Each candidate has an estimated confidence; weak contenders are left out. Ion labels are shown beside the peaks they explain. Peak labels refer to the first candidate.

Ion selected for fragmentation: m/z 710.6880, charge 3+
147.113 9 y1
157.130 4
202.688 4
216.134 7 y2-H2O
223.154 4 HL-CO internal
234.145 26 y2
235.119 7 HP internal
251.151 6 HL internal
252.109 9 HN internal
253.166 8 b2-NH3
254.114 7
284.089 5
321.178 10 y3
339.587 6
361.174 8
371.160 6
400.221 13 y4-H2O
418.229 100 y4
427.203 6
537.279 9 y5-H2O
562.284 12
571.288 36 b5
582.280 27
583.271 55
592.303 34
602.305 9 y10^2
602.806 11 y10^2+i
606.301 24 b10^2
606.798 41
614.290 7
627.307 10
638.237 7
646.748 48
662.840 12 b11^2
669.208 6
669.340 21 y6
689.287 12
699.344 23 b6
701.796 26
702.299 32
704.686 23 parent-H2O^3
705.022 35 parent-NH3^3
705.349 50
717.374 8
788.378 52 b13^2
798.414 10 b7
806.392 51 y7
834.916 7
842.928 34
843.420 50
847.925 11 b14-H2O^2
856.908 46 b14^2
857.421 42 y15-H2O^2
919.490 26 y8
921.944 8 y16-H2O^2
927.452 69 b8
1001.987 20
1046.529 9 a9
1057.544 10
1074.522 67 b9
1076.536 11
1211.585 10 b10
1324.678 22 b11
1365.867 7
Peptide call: IREGDQVEFHLHNHPSSK
Estimated probability: 0.99
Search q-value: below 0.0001; From protein: Copper-containing nitrite reductase (B9G79_06270, A0A1Z3N6X4); Species: Bdellovibrio bacteriovorus; Neutral mass: 2129.042 Da

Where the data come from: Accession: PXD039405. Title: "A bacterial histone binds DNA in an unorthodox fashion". Experimental condition: organism: Bdellovibrio bacteriovorus; material: cells; extract: whole cell extract; method: Q Exactive, HCD, 120 min gradient. Digestion protease: trypsin. MS2 fragmentation method: HCD.